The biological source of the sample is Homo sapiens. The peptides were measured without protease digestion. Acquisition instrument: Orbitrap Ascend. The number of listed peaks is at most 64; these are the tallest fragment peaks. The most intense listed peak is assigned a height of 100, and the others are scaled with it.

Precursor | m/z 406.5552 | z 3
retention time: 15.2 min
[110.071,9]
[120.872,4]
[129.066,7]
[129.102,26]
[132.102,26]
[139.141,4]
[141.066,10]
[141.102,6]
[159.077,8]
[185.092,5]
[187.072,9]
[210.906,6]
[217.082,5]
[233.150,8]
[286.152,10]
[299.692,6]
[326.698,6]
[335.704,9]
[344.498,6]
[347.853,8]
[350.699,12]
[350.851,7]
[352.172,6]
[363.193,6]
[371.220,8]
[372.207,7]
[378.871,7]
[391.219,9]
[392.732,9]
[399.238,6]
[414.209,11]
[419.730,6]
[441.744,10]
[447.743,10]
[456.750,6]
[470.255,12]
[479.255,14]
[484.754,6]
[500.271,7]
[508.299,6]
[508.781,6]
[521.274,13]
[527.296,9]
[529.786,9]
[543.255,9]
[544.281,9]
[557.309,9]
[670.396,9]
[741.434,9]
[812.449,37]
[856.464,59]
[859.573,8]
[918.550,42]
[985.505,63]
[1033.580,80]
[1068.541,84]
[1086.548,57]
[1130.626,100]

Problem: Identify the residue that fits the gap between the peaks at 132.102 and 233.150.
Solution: Delta = 101.048; match: threonine (T) (residue mass 101.048).

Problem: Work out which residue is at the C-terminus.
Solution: L/I, leucine or isoleucine.

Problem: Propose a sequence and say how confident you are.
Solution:
1. GEKRKAADETL - secure, 99%

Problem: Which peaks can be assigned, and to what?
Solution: 132.102 y1 | 159.077 a2 | 187.072 b2 | 233.150 y2 | 326.698 b6-H2O²⁺ | 335.704 b6²⁺ | 371.220 b7²⁺ | 419.730 b8-H2O²⁺ | 670.396 b6 | 741.434 b7 | 856.464 b8 | 985.505 b9 | 1068.541 b10-H2O | 1086.548 b10

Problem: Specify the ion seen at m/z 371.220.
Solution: m/z 371.220, ion b7²⁺, the first 7 residues (GEKRKAA), charge 2+.

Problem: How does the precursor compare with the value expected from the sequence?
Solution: The m/z should be 406.5543 in theory, so the error is +2.1 ppm.